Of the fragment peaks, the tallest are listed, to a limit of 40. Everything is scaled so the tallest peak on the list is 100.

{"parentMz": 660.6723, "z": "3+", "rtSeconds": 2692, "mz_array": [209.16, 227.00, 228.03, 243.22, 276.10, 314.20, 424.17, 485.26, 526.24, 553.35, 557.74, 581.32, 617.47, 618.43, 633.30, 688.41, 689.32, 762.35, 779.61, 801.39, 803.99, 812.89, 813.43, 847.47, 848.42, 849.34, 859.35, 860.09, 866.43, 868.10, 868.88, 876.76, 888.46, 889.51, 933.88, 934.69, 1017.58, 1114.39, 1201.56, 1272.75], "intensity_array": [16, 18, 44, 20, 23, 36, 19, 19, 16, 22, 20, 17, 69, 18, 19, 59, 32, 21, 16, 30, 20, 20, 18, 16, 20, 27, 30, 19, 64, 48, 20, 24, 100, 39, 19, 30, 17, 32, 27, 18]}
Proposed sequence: LNQSQHASPESLAIEVEK (prob. 0.99)
Modifications: none; Chemical formula: C84H138N24O31; Theoretical neutral mass: 1978.9960 Da; Mass error: -0.5 ppm; Share of listed intensity explained: 69%
Matched peaks:
ion	m/z
y2	276.10
y5	617.47
y6	688.41
y7	801.39
y8	888.46
y9	1017.58
y10	1114.39
y10^2	557.74
y11	1201.56
y12	1272.75
y15^2	812.89
y16^2	876.76
y17^2	933.88
b2	228.03
b8	866.43
y16-H2O^2	868.10
b7-NH3	762.35
b8-H2O	848.42
b8-NH3	849.34
b11-H2O^2	581.32
y5 isotope	618.43
y6 isotope	689.32
y8 isotope	889.51

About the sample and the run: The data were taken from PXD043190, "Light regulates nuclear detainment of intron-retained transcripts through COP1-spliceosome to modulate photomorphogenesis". The sample material stems from Arabidopsis thaliana. Sample details: genotype: DCS6 overexpression (YFP tag); treatment: immunoprecipitation bait DCS6 (YFP tag). Protease used: trypsin. Fragmentation: HCD; instrument: Orbitrap Fusion. Fragment masses are of low resolution, good to about 0.5 m/z.